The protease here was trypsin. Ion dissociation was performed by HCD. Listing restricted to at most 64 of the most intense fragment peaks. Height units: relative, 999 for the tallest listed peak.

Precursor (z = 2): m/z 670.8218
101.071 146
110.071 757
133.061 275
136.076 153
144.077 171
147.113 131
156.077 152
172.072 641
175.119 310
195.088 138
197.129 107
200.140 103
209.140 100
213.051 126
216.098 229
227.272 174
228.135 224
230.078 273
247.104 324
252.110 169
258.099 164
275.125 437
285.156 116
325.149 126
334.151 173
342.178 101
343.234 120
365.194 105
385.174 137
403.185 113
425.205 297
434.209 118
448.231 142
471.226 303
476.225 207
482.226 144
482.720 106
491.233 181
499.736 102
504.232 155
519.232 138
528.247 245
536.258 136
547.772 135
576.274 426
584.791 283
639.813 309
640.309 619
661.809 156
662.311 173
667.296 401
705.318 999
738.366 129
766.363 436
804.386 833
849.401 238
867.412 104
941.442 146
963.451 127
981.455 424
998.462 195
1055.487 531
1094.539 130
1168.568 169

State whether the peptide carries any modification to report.
The answer is no.

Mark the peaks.
133.061 y1 +N; 247.104 y2 +N; 275.125 b2 +HH; 403.185 b3 +Q; 504.232 b4 +T; 667.296 b5 +Y; 334.151 b5 2+; 766.363 b6 +V; 867.412 b7 +T; 434.209 b7 2+; 981.455 b8 +N; 491.233 b8 2+; 1094.539 b9 +L; 547.772 b9 2+; 230.078 y2-NH3; 342.178 y3-H2O; 385.174 b3-H2O; 325.149 b5-H2O 2+; 849.401 b7-H2O; 425.205 b7-H2O 2+; 963.451 b8-H2O; 482.226 b8-H2O 2+; 482.720 b8-NH3 2+; 738.366 a6; 662.311 parent-NH3 2+; 101.071 imm. Q; 110.071 imm. H; 136.076 imm. Y

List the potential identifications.
HHQTYVTNLNN (99%)

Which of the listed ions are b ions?
b2, b3, b4, b5, b6, b7, b8 and b9.

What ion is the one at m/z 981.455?
m/z 981.455 is labelled b8, which refers to the first 8 residues (HHQTYVTN), charge 1+.

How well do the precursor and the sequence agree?
The calculated m/z is 670.8207, so the error is +1.6 ppm.